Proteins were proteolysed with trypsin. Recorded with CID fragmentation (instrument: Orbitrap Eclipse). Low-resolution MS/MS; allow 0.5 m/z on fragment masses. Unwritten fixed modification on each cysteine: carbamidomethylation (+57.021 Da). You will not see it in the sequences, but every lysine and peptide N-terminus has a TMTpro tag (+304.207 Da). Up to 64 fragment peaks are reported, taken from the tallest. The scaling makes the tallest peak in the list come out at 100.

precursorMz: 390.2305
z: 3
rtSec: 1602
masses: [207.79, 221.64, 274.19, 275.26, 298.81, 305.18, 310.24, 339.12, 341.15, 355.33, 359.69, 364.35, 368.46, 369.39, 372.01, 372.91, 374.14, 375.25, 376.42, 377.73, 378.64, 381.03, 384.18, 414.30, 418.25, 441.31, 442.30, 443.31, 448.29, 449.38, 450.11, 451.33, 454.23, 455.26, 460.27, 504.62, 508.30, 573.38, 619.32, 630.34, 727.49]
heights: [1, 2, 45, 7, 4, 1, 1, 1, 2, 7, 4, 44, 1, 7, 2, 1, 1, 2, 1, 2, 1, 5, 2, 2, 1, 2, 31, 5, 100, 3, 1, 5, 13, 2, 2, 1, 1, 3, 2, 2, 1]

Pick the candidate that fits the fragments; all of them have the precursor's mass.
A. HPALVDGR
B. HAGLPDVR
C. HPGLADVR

C
Matched b and y ions: 5 for A, 6 for B and 11 for C.

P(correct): 0.98
Interpreted peaks: 274.19 y2, 460.27 y4, 573.38 y5, 364.35 y7(2+), 442.30 b1, 298.81 b3(2+), 448.29 b6(2+), 414.30 a1, 443.31 b1 M+1